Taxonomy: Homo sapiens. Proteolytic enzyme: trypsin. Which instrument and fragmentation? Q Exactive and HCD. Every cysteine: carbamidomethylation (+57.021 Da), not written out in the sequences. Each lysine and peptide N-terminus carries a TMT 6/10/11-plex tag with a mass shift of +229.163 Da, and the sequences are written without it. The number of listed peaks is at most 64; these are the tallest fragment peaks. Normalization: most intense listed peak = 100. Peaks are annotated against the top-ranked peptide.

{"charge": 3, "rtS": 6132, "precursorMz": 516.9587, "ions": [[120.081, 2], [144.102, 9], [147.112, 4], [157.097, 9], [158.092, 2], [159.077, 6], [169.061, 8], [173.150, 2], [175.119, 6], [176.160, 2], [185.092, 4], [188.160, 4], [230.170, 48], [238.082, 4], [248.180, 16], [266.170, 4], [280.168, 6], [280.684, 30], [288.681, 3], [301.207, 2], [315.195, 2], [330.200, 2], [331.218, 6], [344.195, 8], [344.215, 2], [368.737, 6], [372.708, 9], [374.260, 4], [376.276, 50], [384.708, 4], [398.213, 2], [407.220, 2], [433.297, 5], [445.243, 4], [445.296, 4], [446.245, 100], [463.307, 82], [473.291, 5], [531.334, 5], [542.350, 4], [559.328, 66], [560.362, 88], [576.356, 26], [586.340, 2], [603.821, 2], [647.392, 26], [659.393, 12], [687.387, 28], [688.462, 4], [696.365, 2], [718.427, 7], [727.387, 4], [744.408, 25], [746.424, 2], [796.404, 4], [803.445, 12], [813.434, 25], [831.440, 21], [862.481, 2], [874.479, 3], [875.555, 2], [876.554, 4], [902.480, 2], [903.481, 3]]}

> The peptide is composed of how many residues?
It has 11 residues.

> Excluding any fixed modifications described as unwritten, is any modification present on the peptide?
The answer is no.

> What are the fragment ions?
{"376.276": "y1+ +K", "463.307": "y2+ +S", "560.362": "y3+ +P", "280.684": "y3++", "647.392": "y4+ +S", "718.427": "y5+ +A", "862.481": "y7+ +GS", "331.218": "b1+ +T", "446.245": "b2+ +D", "559.328": "b3+ +L", "687.387": "b4+ +Q", "744.408": "b5+ +G", "831.440": "b6+ +S", "902.480": "b7+ +A", "445.296": "y2-H2O+", "542.350": "y3-H2O+", "315.195": "y4-H2O++", "727.387": "b5-NH3+", "813.434": "b6-H2O+", "531.334": "a3+", "659.393": "a4+", "803.445": "a6+", "874.479": "a7+", "157.097": "int SP-CO", "159.077": "int SA", "185.092": "int SP", "230.170": "cleaved tag"}

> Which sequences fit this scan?
TDLQGSASPSK (99%)

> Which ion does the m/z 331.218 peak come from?
Assignment for m/z 331.218: b1+, i.e. the first residue (T), charge 1+.

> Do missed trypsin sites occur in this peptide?
The peptide contains none.

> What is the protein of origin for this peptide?
Phosphofurin acidic cluster sorting protein 1 (PACS1, Q6VY07), residues 488 to 498.